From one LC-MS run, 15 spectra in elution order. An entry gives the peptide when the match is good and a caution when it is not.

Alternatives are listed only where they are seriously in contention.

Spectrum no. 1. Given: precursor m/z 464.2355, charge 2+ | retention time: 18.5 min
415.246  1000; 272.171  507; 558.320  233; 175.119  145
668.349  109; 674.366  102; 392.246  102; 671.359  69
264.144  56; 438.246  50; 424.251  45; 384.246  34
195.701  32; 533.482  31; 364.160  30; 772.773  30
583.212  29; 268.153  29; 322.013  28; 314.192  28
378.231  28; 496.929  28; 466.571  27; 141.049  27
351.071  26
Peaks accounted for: no assignments
Interpretation: unidentified

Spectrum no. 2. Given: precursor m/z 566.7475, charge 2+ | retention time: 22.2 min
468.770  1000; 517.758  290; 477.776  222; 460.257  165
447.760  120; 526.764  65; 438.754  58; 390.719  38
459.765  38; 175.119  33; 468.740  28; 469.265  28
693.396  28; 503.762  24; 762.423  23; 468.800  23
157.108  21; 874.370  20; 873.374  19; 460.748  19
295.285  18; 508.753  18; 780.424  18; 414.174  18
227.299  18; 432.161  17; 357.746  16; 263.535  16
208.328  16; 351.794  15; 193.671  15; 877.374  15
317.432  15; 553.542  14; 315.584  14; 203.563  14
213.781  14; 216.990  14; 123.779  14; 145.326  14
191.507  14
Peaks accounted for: no assignments
Interpretation: unassigned

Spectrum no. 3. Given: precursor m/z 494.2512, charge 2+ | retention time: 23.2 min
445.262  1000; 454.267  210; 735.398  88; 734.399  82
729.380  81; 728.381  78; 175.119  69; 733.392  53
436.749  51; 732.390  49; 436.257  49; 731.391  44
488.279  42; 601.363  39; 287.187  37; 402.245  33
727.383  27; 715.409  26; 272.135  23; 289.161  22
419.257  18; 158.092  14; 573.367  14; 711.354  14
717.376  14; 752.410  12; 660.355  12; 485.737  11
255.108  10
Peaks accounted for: no assignments
Interpretation: none found

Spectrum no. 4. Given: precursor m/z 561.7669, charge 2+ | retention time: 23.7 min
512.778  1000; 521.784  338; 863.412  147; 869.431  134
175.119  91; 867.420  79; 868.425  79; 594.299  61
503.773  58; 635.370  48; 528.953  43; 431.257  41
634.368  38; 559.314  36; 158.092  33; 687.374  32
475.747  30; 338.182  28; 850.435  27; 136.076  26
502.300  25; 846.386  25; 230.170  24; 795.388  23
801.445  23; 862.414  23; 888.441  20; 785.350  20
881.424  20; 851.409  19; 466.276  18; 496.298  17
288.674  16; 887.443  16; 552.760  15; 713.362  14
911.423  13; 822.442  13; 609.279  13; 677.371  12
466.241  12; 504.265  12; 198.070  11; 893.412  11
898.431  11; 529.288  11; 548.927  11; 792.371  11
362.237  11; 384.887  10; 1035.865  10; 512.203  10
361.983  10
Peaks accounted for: no assignments
Interpretation: unassigned

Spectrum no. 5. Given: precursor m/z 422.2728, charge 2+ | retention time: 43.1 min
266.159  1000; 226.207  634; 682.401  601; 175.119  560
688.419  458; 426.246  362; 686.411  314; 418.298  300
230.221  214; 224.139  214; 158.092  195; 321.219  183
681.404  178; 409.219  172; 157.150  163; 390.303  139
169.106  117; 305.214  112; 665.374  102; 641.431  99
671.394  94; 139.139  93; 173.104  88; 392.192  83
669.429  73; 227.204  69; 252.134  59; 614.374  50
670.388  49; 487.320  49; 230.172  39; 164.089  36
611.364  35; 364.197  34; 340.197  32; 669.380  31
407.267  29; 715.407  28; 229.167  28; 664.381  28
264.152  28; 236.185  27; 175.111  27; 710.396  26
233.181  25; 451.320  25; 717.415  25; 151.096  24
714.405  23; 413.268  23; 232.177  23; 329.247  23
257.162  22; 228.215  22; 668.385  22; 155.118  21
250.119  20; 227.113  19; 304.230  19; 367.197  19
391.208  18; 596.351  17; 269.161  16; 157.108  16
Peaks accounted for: no assignments
Interpretation: no confident match

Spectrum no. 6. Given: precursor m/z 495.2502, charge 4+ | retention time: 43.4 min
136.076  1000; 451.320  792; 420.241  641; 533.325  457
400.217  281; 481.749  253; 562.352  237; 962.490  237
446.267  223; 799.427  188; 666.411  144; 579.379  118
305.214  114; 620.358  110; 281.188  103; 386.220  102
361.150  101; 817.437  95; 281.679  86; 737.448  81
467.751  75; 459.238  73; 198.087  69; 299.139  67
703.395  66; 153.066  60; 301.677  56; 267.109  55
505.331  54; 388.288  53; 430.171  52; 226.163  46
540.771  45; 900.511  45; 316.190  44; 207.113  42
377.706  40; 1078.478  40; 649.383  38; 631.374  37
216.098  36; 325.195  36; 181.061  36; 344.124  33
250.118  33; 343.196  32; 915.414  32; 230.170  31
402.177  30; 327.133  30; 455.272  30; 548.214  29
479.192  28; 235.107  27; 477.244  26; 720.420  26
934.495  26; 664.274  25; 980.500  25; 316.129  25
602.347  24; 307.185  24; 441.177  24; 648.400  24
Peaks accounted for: 451.320 [y_1 +K(tmtpro)] | 226.163 [y_1²⁺] | 579.379 [y_2 +Q] | 666.411 [y_3 +S] | 737.448 [y_4 +A] | 900.511 [y_5 +Y] | 420.241 [b_1 +(tmtpro)-D] | 533.325 [b_2 +I] | 620.358 [b_3 +S] | 915.414 [b_5 +T(ph)N] | 1078.478 [b_6 +Y] | 562.352 [y_2-NH3] | 281.679 [y_2-NH3²⁺] | 648.400 [y_3-H2O] | 649.383 [y_3-NH3] | 325.195 [y_3-NH3²⁺] | 720.420 [y_4-NH3] | 602.347 [b_3-H2O] | 703.395 [b_4-H3PO4] | 817.437 [b_5-H3PO4] | 980.500 [b_6-H3PO4] | 505.331 [a_2] | 198.087 [int SQ-H2O] | 207.113 [int YA-CO] | 216.098 [int SQ] | 235.107 [int YA] | 299.139 [int YY-CO] | 327.133 [int YY] | 441.177 [int NYY] | 136.076 [Y immonium] | 305.214 [intact tag]
Interpretation: (tmtpro)-DIST(ph)NYYASQK(tmtpro)
How sure: 75%
Other candidates: (tmtpro)-DIS(ph)TNYYASQK(tmtpro) 25%

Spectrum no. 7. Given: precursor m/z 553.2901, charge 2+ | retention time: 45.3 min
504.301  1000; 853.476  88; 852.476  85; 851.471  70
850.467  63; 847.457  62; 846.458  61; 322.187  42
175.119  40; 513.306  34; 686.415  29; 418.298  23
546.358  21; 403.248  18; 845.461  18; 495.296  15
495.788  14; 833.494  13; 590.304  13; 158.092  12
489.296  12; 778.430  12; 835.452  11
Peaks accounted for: no assignments
Interpretation: none found

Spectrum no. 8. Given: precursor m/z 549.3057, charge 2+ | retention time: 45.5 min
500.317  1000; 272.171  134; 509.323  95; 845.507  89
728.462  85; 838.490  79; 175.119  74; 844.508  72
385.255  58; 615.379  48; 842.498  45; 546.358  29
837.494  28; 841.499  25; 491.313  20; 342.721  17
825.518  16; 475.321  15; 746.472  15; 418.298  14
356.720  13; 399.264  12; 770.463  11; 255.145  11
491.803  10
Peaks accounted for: 175.119 [y_1 +R] | 272.171 [y_2 +P] | 475.321 [b_2 +(tmtpro)-GL] | 546.358 [b_3 +A] | 255.145 [y_2-NH3] | 728.462 [b_5-H3PO4] | 825.518 [b_6-H3PO4] | 500.317 [precursor-H3PO4²⁺]
Interpretation: (tmtpro)-GLALS(ph)PR
How sure: 45%
Other candidates: (tmtpro)-GLAS(ph)LPR 5%

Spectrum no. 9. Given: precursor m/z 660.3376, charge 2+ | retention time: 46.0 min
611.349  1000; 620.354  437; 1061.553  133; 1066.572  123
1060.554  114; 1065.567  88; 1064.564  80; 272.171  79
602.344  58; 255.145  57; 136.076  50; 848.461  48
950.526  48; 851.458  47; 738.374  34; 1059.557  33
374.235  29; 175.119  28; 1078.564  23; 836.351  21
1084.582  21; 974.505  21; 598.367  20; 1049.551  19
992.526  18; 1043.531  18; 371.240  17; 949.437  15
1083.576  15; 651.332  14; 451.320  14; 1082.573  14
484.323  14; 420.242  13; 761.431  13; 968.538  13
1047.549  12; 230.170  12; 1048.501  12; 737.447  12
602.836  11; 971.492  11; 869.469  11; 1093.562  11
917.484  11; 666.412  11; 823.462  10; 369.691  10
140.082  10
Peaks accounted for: 175.119 [y_1 +R] | 272.171 [y_2 +P] | 371.240 [y_3 +V] | 484.323 [y_4 +L] | 598.367 [y_5 +N] | 761.431 [y_6 +Y] | 848.461 [y_7 +S] | 836.351 [b_4] | 949.437 [b_5 +L] | 1048.501 [b_6 +V] | 255.145 [y_2-NH3] | 738.374 [b_4-H3PO4] | 851.458 [b_5-H3PO4] | 950.526 [b_6-H3PO4] | 611.349 [precursor-H3PO4²⁺] | 651.332 [precursor-H2O²⁺] | 136.076 [Y immonium]
Interpretation: (tmtpro)-S(ph)SYNLVPR
How sure: 98%
Mods: a TMTpro tag on the N-terminus and phosphorylation on S1
Elemental formula: C49[13C]7H92N13[15N]2O19P

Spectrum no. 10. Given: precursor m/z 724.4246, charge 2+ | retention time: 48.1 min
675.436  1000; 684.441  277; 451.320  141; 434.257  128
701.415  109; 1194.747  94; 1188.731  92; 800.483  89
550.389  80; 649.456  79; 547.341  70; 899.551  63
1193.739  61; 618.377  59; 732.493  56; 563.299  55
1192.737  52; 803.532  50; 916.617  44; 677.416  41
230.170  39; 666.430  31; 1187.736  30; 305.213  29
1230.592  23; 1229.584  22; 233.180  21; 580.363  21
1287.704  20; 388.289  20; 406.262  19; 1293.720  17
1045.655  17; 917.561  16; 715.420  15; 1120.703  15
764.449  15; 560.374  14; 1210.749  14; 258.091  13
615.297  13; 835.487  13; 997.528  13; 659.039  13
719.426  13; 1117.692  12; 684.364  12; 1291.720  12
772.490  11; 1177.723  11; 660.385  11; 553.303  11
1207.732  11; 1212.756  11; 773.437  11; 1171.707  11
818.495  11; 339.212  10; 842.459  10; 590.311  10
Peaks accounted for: 451.320 [y_1 +K(tmtpro)] | 550.389 [y_2 +V] | 649.456 [y_3 +V] | 434.257 [b_1 +(tmtpro)-E] | 547.341 [b_2 +I] | 618.377 [b_3 +A] | 997.528 [b_6 +T(ph)VV] | 732.493 [y_4-H3PO4] | 803.532 [y_5-H3PO4] | 916.617 [y_6-H3PO4] | 701.415 [b_4-H3PO4] | 800.483 [b_5-H3PO4] | 899.551 [b_6-H3PO4] | 406.262 [a_1] | 675.436 [precursor-H3PO4²⁺] | 715.420 [precursor-H2O²⁺] | 305.213 [intact tag]
Interpretation: (tmtpro)-EIAT(ph)VVK(tmtpro)
How sure: 90%
Mods: a TMTpro tag on the N-terminus, phosphorylation on T4 and a TMTpro tag on K7
Elemental formula: C50[13C]14H113N10[15N]4O20P

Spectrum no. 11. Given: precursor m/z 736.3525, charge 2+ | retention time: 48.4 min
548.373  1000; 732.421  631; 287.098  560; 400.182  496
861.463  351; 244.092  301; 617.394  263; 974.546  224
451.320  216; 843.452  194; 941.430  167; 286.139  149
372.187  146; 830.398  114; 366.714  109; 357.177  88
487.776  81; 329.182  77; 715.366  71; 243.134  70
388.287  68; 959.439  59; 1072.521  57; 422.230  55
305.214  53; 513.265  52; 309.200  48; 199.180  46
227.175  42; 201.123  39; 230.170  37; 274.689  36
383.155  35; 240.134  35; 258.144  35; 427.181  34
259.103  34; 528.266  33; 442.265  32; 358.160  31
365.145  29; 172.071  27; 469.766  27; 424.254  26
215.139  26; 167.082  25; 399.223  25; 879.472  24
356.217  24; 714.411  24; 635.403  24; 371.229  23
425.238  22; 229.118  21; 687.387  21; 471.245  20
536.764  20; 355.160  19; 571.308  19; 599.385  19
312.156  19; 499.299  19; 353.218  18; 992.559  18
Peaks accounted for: no assignments
Interpretation: not identified

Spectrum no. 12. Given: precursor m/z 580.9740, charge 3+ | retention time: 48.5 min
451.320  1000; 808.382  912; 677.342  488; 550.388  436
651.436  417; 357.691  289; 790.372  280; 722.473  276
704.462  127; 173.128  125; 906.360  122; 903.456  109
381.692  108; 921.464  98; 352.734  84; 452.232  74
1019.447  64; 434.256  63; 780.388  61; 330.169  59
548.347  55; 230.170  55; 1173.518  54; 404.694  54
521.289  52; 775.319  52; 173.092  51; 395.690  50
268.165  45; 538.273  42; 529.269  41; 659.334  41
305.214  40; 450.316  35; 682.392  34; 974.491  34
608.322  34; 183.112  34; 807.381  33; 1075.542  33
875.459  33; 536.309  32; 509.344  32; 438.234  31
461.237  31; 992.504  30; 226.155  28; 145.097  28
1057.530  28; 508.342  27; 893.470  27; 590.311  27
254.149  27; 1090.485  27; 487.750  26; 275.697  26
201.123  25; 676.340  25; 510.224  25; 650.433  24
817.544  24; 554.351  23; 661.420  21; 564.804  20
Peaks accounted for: 451.320 [y_1 +K(tmtpro)] | 550.388 [y_2 +V] | 275.697 [y_2²⁺] | 651.436 [y_3 +T] | 722.473 [y_4 +A] | 434.256 [b_1 +(tmtpro)-E] | 521.289 [b_2 +S] | 608.322 [b_3 +S] | 775.319 [b_4 +S(ph)] | 906.360 [b_5 +M] | 1019.447 [b_6 +L] | 1090.485 [b_7 +A] | 704.462 [y_4-H2O] | 352.734 [y_4-H2O²⁺] | 817.544 [y_5-H2O] | 590.311 [b_3-H2O] | 677.342 [b_4-H3PO4] | 808.382 [b_5-H3PO4] | 921.464 [b_6-H3PO4] | 992.504 [b_7-H3PO4] | 1173.518 [b_8-H2O] | 145.097 [int AT-CO] | 173.092 [int AT] | 173.128 [int TV-CO] | 183.112 [int TV-H2O] | 201.123 [int TV] | 305.214 [intact tag]
Interpretation: (tmtpro)-ESSS(ph)MLATVK(tmtpro)
How sure: 95%
Mods: a TMTpro tag on the N-terminus, phosphorylation on S4 and a TMTpro tag on K10
Elemental formula: C59[13C]14H128N13[15N]4O26PS

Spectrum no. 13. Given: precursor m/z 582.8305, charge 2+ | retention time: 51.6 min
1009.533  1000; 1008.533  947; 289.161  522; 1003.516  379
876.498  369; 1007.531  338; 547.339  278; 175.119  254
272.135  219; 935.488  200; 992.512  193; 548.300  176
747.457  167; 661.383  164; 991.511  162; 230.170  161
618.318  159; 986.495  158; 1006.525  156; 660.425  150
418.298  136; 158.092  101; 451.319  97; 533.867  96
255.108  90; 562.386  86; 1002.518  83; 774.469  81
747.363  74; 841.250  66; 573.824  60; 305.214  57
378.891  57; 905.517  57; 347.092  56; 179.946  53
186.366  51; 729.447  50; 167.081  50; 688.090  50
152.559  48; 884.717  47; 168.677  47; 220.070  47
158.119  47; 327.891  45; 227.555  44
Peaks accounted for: 175.119 [y_1 +R] | 289.161 [y_2 +N] | 618.318 [y_5 +LSE] | 747.363 [y_6 +E] | 418.298 [b_1 +(tmtpro)-L] | 547.339 [b_2 +E] | 660.425 [b_3 +L] | 747.457 [b_4 +S] | 876.498 [b_5 +E] | 158.092 [y_1-NH3] | 272.135 [y_2-NH3] | 729.447 [b_4-H2O] | 573.824 [precursor-H2O²⁺] | 305.214 [intact tag]
Interpretation: (tmtpro)-LELSENR
How sure: 85%
Mods: a TMTpro tag on the N-terminus
Elemental formula: C43[13C]7H86N12[15N]2O17

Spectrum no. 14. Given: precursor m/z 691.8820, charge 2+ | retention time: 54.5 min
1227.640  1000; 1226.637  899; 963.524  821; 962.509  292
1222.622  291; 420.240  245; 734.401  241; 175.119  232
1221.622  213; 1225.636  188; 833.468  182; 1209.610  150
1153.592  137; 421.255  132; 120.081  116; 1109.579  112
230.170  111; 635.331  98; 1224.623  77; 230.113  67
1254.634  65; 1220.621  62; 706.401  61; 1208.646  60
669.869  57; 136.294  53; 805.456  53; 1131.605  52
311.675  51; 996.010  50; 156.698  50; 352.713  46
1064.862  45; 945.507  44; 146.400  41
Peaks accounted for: 175.119 [y_1 +R] | 421.255 [y_3 +FV] | 805.456 [y_7] | 963.524 [y_9 +GT] | 420.240 [b_1 +(tmtpro)-D] | 635.331 [b_4 +GTG] | 734.401 [b_5 +V] | 833.468 [b_6 +V] | 962.509 [b_7 +E] | 1109.579 [b_8 +F] | 1208.646 [b_9 +V] | 945.507 [y_9-H2O] | 706.401 [a_5] | 120.081 [F immonium]
Interpretation: (tmtpro)-DGTGVVEFVR
How sure: 95%
Mods: a TMTpro tag on the N-terminus
Elemental formula: C55[13C]7H100N14[15N]2O19

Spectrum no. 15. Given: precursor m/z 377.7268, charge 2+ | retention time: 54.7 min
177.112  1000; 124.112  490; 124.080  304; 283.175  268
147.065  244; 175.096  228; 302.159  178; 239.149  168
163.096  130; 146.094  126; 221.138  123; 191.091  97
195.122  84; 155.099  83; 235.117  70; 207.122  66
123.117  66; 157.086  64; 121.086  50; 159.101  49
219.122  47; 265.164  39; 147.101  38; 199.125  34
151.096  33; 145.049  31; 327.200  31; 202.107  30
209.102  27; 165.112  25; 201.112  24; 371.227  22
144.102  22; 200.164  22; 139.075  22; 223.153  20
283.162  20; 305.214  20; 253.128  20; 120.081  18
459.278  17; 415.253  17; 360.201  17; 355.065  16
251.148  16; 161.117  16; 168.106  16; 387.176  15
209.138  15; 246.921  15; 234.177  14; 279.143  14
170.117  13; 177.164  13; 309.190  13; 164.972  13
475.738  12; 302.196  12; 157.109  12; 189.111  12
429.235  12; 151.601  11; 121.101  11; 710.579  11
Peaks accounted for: no assignments
Interpretation: unassigned

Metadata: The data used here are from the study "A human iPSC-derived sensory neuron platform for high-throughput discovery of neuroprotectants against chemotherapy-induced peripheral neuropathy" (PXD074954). Taxon: Homo sapiens. The sample: run type: fraction series; extract: Fe-NTA phosphopeptide enrichment; fraction: 20. enzyme=trypsin. Note that the data were acquired on Orbitrap Ascend with HCD fragmentation.